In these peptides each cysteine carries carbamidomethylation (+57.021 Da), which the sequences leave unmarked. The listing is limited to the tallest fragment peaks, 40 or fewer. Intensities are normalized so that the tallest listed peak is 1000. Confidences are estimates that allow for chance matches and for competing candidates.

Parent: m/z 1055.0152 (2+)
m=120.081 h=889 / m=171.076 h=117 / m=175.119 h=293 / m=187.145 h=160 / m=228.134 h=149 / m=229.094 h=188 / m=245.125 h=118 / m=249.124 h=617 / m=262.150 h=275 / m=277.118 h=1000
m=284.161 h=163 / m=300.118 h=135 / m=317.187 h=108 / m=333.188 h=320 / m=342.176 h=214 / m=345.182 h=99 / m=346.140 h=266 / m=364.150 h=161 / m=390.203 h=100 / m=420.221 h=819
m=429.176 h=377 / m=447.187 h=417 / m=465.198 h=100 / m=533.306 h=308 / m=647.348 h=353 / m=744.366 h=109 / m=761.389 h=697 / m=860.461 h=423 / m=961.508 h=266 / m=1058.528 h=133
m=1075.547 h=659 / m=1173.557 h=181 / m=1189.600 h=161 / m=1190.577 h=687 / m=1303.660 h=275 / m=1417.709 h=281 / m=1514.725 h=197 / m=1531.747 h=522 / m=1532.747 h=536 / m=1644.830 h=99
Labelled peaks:
175.12,y1
262.15,y2
333.19,y3
420.22,y4
533.31,y5
647.35,y6
761.39,y7
860.46,y8
961.51,y9
1075.55,y10
1190.58,y11
1303.66,y12
1417.71,y13
1531.75,y14
1644.83,y15
277.12,b2
364.15,b3
465.20,b4
245.13,y2-NH3
744.37,y7-NH3
1058.53,y10-NH3
1173.56,y11-NH3
1514.73,y14-NH3
346.14,b3-H2O
447.19,b4-H2O
249.12,a2
228.13,IN internal
229.09,NN internal
342.18,INN internal
120.08,immonium F
1532.75,y14 13C
Putative IDs:
- FESTINNLN(+0.98)NTVNNLSASR (confident)
Precursor mass error: +1.1 ppm
Share of listed intensity explained: 89%
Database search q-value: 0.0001
Neutral mass: 2108.016 Da
Order not fixed by the main ion series: F1-E2

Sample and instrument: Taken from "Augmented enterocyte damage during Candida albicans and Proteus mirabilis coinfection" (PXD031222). The study covers Candida albicans and Proteus mirabilis HI4320. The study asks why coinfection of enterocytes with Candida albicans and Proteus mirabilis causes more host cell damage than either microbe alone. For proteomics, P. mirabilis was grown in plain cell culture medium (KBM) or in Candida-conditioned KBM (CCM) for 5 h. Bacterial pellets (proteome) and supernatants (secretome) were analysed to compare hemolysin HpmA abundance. Recorded for this sample: strain: HI4320; medium: KBM cell culture medium; treatment: none (unconditioned medium); time: 5 h. Protein digestion was performed with trypsin. The peptides were measured on Q Exactive HF.